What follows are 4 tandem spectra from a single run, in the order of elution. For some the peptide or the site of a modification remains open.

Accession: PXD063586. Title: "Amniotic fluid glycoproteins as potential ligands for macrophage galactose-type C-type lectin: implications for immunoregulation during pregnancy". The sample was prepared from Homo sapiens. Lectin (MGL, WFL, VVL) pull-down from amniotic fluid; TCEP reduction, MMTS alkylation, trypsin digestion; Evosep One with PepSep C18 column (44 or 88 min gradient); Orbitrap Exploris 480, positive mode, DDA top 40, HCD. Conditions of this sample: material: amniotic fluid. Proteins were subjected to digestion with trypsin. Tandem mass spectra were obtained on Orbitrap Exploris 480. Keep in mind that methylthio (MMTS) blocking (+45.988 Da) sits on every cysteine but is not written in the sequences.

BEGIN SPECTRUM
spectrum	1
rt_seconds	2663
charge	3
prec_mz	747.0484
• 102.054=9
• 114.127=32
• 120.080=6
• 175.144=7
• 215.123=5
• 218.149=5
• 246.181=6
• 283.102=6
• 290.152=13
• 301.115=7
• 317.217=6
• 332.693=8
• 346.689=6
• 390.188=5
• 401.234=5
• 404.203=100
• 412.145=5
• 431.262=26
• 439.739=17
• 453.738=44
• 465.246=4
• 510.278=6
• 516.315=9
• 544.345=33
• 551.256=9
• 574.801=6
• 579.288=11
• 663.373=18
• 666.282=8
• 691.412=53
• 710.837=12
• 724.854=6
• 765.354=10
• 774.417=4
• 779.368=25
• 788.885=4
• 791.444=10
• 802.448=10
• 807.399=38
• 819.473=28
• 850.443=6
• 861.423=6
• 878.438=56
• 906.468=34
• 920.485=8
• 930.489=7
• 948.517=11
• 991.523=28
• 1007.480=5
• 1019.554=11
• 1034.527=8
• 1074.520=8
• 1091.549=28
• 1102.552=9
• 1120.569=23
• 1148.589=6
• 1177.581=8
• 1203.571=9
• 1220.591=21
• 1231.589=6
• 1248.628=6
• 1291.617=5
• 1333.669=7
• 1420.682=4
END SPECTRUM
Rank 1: none found

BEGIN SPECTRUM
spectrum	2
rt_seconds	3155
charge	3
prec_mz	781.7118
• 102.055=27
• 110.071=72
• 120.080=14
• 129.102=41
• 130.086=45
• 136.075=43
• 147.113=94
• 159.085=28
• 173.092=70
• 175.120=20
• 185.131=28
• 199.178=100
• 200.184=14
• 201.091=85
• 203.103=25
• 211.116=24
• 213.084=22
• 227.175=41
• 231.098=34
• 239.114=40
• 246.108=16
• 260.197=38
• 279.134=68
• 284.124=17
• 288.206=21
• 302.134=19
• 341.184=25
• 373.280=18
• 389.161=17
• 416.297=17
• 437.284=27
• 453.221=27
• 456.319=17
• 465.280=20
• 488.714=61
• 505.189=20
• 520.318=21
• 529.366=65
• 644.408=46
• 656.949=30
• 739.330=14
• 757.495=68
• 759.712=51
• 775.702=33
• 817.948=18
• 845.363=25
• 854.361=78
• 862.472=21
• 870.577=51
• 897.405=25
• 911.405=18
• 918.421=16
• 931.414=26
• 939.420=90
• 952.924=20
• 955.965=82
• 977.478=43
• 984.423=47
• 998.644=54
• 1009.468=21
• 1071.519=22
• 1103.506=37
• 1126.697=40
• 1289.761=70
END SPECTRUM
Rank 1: AETECQNTEYQQLLDIKIR with an M+2 precursor [0.85] or AETECQN(deam)TEYQQLLDIKIR with an M+1 precursor [0.10]
What each peak is (best match):
imm. E	102.055
imm. Y	136.075
a(2)	173.092
y(1)	175.120
b(2)	201.091
b(3)-18	284.124
y(2)	288.206
b(3)	302.134
y(3)	416.297
y(5)	644.408
y(6)	757.495
y(7)	870.577
y(15)^2	955.965
y(8)	998.644
y(9)	1126.697
y(10)	1289.761

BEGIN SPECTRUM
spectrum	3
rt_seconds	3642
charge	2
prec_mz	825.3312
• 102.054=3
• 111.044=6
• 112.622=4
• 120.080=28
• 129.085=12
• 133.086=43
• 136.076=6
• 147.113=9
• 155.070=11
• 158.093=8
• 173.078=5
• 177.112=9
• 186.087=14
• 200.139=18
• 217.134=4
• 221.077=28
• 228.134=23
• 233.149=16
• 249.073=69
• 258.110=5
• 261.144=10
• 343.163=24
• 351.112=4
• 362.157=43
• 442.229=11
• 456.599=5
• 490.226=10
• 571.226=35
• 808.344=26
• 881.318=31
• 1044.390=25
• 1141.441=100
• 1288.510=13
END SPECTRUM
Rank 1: CVLFPYGGCQGN(deam)GNK [0.60] or CVLFPYGGCQGNGN(deam)K [0.30]
What each peak is (best match):
imm. F	120.080
imm. Y	136.076
y(1)	147.113
int. QG-28	158.093
int. QG	186.087
a(2)	221.077
b(2)	249.073
b(3)	362.157
y(5)	490.226
y(11)^2	571.226
y(9)	881.318
y(10)	1044.390
y(11)	1141.441
y(12)	1288.510

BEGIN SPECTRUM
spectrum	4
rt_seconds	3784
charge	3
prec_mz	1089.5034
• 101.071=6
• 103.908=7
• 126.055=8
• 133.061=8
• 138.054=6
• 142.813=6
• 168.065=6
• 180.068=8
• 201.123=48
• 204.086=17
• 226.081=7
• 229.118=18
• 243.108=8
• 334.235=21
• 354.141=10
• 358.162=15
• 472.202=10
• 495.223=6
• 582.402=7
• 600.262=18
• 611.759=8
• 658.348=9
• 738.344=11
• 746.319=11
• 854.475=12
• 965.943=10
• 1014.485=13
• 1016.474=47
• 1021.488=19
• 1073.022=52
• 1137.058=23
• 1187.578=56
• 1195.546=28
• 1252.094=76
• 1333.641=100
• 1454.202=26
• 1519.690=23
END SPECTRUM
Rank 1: DIENQYETQITQIEHEVSSSGQ(deam)EVQSSAK with an M+1 precursor [0.90]
What each peak is:
imm. Q	101.071
a(2)	201.123
b(2)	229.118
int. NQ	243.108
b(3)	358.162
b(4)	472.202
int. EHEV	495.223
b(5)	600.262
y(18)^2	965.943
y(19)^2	1016.474
y(10)	1021.488
y(20)^2	1073.022
y(21)^2	1137.058
y(22)^2	1187.578
y(12)	1195.546
y(23)^2	1252.094
y(24)^2	1333.641